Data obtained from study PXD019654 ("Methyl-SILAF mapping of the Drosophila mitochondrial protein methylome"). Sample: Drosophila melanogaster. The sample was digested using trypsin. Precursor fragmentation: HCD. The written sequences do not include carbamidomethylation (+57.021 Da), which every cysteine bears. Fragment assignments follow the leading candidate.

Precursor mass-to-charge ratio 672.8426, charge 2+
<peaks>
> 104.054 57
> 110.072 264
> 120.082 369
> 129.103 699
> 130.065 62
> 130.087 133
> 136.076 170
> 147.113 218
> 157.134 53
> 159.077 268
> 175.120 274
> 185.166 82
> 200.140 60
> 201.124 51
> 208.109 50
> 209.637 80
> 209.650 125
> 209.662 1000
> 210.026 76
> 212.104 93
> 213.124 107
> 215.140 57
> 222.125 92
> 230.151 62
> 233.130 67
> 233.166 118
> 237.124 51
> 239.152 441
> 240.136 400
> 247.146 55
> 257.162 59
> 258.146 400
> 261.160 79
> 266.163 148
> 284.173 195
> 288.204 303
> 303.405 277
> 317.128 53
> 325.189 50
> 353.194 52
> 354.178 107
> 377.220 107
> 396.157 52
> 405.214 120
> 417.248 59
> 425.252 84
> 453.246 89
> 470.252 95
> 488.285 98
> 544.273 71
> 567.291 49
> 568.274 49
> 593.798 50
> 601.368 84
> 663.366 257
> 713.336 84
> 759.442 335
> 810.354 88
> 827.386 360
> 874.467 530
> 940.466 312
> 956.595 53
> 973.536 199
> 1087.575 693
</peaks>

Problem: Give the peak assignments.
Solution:
110.072	imm(H)
120.082	imm(F)
129.103	y1-H2O
130.087	y1-NH3
147.113	y1
159.077	b2
230.151	a3
240.136	b3-H2O
258.146	b3
266.163	y2-H2O
284.173	y2
377.220	a4
405.214	b4
417.248	internal-GVFI
470.252	y3
544.273	y8++
713.336	y5
810.354	y6-NH3
827.386	y6
940.466	y7

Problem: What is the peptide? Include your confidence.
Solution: TGVFINNEWHK - high, 99%

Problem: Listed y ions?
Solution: y1, y2, y3, y5, y6, y7 and y8.

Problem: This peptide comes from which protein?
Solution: aldehyde dehydrogenase (NAD(+)) (Q4QPQ0), residues 83 to 93 (not unique: other genes encoding it, 2).

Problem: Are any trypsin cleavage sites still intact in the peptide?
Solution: No, none.